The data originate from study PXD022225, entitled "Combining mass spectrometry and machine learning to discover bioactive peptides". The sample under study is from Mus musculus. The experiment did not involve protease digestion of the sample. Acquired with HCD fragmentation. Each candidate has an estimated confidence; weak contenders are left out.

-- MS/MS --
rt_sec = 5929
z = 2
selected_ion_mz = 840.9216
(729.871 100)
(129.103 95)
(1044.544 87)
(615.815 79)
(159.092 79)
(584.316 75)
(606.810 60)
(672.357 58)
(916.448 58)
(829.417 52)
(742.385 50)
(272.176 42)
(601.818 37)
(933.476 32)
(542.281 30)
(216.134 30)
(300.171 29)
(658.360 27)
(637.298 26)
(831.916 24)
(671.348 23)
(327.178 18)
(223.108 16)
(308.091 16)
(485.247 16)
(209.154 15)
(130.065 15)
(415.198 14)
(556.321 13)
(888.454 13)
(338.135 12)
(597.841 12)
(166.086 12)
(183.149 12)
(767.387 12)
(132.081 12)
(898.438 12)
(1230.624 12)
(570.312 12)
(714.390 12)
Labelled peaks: 166.086 = y1, 223.108 = y2, 338.135 = y3, 637.298 = y5, 327.178 = b3, 485.247 = b5, 584.316 = b6, 671.348 = b7, 742.385 = b8, 829.417 = b9, 916.448 = b10, 1044.544 = b11, 1230.624 = b12, 615.815 = b12^2+, 672.357 = b13^2+, 729.871 = b14^2+, 898.438 = b10-H2O, 606.810 = b12-H2O^2+, 556.321 = a6, 714.390 = a8, 888.454 = a10, 831.916 = precursor-H2O^2+, 216.134 = internal SK, 272.176 = internal WL-CO, 300.171 = internal WL, 415.198 = internal WLD, 159.092 = Imm-W
Candidates:
- [+42.0106]-AGRSAVSASSKWLDGF	very strong
Share of listed intensity explained: 76%
Backbone bonds with an ion: 12 of 15
Source protein: Cytochrome b-c1 complex subunit 7 (Uqcrb, Q9D855)
Location: 2-17
Observed mass: 1679.829 Da
Residues the ladder does not order: A1-R3, S4-A5